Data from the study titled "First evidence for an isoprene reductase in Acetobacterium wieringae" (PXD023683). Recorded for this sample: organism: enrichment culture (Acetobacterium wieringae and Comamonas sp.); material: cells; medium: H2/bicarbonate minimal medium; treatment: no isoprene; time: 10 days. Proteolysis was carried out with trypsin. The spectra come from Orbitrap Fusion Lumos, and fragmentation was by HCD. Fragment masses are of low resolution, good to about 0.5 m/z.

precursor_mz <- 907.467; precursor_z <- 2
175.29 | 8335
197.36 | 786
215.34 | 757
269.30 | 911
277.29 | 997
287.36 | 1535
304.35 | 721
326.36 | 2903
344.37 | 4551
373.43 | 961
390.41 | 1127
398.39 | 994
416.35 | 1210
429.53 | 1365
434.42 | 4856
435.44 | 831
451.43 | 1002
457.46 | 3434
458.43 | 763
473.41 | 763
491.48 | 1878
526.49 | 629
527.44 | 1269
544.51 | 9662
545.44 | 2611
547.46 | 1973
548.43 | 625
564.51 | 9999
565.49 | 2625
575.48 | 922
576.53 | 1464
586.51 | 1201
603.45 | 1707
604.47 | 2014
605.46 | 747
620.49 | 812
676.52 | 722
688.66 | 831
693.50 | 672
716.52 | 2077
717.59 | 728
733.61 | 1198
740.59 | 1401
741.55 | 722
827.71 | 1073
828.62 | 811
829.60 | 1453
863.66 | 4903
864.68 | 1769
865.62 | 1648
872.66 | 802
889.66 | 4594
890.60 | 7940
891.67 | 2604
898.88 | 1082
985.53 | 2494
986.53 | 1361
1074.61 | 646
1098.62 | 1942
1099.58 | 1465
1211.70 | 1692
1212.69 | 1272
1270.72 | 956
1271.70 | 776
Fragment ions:
- y3, 390.41
- y5, 544.51
- y7, 740.59
- y8, 827.71
- y10, 985.53
- y11, 1098.62
- y12, 1211.70
- b3, 373.43
- b5, 603.45
- b6, 716.52
- b7, 829.60
- b10, 1074.61
- b12, 1270.72
- y5-H2O, 526.49
- a5, 575.48
- b5-NH3 or b11²⁺, 586.51
- y5+i, 545.44
- b6+i, 717.59
- y7+i, 741.55
- y10+i, 986.53
- y11+i, 1099.58
- y12+i, 1212.69
- b12+i, 1271.70
Best match: KEDMVIISASPVPGNEK [secure]
Modified residues: none; Chemical formula: C78H132N20O27S; Theoretical neutral mass: 1812.9292 Da; Share of listed intensity explained: 30%; Backbone bonds with an ion: 8 of 16; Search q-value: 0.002; Residues whose order the peaks leave open: K1-D3, M4-V5, S8-A9, P11-V12, P13-G14, N15-K17